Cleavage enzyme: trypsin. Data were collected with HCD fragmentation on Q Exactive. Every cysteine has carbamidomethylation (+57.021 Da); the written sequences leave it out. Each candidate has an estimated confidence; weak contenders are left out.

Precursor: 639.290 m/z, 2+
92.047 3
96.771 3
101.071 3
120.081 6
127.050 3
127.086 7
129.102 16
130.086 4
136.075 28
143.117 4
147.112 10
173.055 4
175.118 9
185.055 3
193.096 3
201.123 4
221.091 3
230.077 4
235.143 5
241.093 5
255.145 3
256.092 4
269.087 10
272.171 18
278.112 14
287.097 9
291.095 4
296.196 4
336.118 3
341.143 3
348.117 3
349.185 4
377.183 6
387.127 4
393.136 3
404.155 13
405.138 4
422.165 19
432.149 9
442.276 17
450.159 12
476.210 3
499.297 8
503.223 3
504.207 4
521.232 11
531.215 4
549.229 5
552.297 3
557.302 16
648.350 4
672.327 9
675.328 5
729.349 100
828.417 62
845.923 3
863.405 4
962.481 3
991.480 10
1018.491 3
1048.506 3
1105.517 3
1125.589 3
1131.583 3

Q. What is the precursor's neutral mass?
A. Subtract 1.00728 from the m/z and multiply the result by 2: 1276.565 Da.

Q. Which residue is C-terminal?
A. Arginine (R).

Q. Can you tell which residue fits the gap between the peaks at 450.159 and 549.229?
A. They sit 99.070 apart, and that matches valine (V) (residue mass 99.068).

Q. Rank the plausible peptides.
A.
  GDGGYVGDDGLPR	confident

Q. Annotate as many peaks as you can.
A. 136.075 = imm. Y, 173.055 = b2, 175.118 = y1, 193.096 = int(GY-CO), 221.091 = int(GY), 230.077 = b3, 255.145 = y2-NH3, 269.087 = b4-H2O, 272.171 = y2, 278.112 = int(GGY), 287.097 = b4, 377.183 = int(GGYV), 393.136 = int(DGGY), 422.165 = a5, 432.149 = b5-H2O, 442.276 = y4, 450.159 = b5, 521.232 = a6, 531.215 = b6-H2O, 549.229 = b6, 557.302 = y5, 672.327 = y6, 729.349 = y7, 828.417 = y8, 991.480 = y9, 1048.506 = y10, 1105.517 = y11